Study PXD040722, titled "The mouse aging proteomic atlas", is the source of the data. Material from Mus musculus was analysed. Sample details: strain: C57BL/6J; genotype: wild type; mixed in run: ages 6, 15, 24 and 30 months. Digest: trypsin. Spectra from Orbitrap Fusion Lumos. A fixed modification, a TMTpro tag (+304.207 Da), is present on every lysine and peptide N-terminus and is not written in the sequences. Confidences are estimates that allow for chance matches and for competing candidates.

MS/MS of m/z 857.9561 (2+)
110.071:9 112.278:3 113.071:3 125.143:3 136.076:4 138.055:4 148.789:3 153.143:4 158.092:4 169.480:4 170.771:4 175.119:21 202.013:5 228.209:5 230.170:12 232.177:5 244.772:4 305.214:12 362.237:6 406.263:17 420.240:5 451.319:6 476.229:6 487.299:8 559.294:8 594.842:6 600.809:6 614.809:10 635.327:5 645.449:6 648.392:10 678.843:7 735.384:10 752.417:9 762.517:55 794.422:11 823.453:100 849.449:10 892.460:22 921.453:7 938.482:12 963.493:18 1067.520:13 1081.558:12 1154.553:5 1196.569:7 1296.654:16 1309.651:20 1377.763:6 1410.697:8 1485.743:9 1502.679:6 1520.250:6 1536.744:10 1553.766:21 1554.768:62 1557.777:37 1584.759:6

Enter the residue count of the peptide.
Its length is 12 residues.

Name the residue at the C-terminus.
Arginine, i.e. R.

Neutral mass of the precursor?
By the relation M = (m/z − 1.00728) × 2, M is 1713.898 Da.

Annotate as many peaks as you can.
823.453  y7
892.460  b5
175.119  y1
1309.651  y11
963.493  b6
406.263  b1
1067.520  y9
938.482  y8
305.214  whole tag
614.809  b8++
735.384  b10++
849.449  p-NH3++
648.392  b3
110.071  imm. H
752.417  y6
487.299  y4
678.843  b9++
1196.569  y10
921.453  y8-NH3
158.092  y1-NH3

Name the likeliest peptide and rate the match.
TLEEDAHQQIAR (confidence 99%)

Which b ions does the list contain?
b1, b3, b5, b6, b8, b9 and b10.

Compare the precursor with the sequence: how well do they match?
The computed m/z is 857.9558; the error is therefore +0.3 ppm.